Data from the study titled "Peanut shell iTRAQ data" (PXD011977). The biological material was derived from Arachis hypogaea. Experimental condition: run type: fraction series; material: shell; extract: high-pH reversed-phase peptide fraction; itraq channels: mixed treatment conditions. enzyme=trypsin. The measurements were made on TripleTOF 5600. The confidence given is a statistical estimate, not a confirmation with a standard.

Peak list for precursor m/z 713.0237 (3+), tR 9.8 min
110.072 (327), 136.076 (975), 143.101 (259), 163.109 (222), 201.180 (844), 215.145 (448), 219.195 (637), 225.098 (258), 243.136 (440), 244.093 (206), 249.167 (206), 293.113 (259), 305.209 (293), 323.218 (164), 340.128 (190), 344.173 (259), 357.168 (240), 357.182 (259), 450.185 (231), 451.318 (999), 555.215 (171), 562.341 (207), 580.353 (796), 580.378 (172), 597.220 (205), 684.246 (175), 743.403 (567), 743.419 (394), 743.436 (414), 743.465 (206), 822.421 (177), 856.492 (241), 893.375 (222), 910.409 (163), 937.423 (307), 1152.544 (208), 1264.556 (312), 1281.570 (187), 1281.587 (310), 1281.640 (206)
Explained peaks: y1 +K(+304.21) at 451.32; y2 +E at 580.35; y3 +Y at 743.42; y4 +I at 856.49; b2 +IE at 243.14; b3 +N at 357.18; b7 at 822.42; b8 +D at 937.42; b10 +NT at 1152.54; b11 +E at 1281.57; y2-H2O at 562.34; b11-NH3 at 1264.56; internal SH at 225.10; internal EN at 244.09; internal YE at 293.11; Imm-H at 110.07; Imm-Y at 136.08
Best match: IENLQSHDNTEIYEK(+304.21)
ID confidence: 99%
Elemental formula: C85[13C]7H145N24[15N]O33
Theoretical neutral mass: 2136.0642 Da
Precursor mass error: -7.0 ppm
Explained intensity: 49%
Backbone bonds with an ion: 9 of 14